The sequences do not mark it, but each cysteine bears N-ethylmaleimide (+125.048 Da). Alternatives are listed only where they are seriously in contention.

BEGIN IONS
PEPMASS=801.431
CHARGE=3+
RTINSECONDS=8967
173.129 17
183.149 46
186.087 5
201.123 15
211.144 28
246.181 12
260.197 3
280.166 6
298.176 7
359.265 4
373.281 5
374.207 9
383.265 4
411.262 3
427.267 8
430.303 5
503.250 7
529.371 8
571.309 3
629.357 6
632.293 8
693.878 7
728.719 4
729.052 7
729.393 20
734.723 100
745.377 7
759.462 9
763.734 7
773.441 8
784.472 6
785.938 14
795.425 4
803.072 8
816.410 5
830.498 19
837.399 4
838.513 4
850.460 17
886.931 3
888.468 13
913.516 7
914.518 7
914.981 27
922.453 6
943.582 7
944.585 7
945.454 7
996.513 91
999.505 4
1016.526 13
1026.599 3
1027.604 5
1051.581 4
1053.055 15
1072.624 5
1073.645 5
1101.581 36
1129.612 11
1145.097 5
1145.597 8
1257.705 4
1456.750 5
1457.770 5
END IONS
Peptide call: LSPIYEELAEKLQDEDVAIVK
Chance of being right: 99%
Alternatives: none in contention
Modified residues: none; Elemental formula: C108H176N24O37; Monoisotopic mass: 2401.2628 Da; Backbone bonds with an ion: 18 of 20; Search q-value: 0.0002; Protein match: Protein disulfide-isomerase (ERp60, Q3YMU0); Protein positions: 400-420; Protein's organism: Drosophila melanogaster
Explained peaks: y(2) 246.181 | y(3) 359.265 | y(4) 430.303 | y(5) 529.371 | y(7) 773.441 | y(8) 888.468 | y(10) 1129.612 | y(11) 1257.705 | y(11)²⁺ 629.357 | y(13)²⁺ 729.393 | y(14)²⁺ 785.938 | y(15)²⁺ 850.460 | y(16)²⁺ 914.981 | y(17)²⁺ 996.513 | y(18)²⁺ 1053.055 | y(19)²⁺ 1101.581 | y(19)³⁺ 734.723 | y(20)²⁺ 1145.097 | y(20)³⁺ 763.734 | b(2) 201.123 | b(3) 298.176 | b(4) 411.262 | b(9) 1016.526 | b(12)²⁺ 693.878 | y(9)-NH3 999.505 | b(3)-H2O 280.166 | a(2) 173.129 | a(4) 383.265 | precursor-H2O³⁺ 795.425 | internal PI-CO 183.149 | internal PI 211.144 | internal PIY 374.207 | internal PIYE 503.250 | internal PIYEE 632.293 | internal PIYEEL 745.377 | y(20)²⁺ isotope 1145.597

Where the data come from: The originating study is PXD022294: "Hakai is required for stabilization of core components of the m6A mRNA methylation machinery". Taxon: Drosophila melanogaster. Sample conditions: strain: S2R+; material: cells; silac mix: Hakai knockdown (heavy) vs lacZ control knockdown (light), forward. Proteolysis: trypsin. Mass spectrometer: Q Exactive Plus. Fragmentation method: HCD.